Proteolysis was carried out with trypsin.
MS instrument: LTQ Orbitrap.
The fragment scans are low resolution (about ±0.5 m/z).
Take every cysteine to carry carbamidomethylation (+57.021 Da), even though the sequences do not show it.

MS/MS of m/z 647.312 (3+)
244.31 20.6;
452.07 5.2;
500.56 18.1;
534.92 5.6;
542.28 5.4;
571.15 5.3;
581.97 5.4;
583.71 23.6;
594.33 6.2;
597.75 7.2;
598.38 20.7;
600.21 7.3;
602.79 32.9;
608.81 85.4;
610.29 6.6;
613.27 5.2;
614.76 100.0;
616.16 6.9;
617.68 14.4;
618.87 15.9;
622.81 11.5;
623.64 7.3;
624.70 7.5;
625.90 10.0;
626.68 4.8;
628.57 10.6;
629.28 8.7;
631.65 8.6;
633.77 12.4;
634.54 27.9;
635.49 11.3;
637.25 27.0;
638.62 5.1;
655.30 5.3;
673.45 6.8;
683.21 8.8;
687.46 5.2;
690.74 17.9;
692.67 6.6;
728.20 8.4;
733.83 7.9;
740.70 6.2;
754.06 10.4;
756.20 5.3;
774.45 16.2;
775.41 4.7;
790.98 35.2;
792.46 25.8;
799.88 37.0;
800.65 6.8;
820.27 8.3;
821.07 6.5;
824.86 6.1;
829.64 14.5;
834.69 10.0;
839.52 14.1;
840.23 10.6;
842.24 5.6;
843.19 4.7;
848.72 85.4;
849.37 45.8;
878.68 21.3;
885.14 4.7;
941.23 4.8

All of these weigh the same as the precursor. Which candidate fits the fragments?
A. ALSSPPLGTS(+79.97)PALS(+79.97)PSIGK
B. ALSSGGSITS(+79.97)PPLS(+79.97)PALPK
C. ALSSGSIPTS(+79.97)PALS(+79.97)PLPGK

B, i.e. ALSSGGSITS(+79.97)PPLS(+79.97)PALPK. Per candidate, the matched b and y ions number 5 for A, 13 for B and 5 for C.

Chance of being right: 99%
Peak labels:
mz,ion
244.31,y2
500.56,y9(2+)
534.92,y10-H3PO4(2+)
542.28,b7-H2O
583.71,y10(2+)
594.33,y6-H3PO4
614.76,p-H3PO4(3+)
634.54,y11(2+)
655.30,b8-H2O
673.45,b8
690.74,y12(2+)
754.06,y14-H2O(2+)
774.45,b9
775.41,b9 isotope
792.46,b16(2+)
799.88,b17-H3PO4(2+)
829.64,y17-H3PO4(2+)
849.37,b17(2+)
878.68,y17(2+)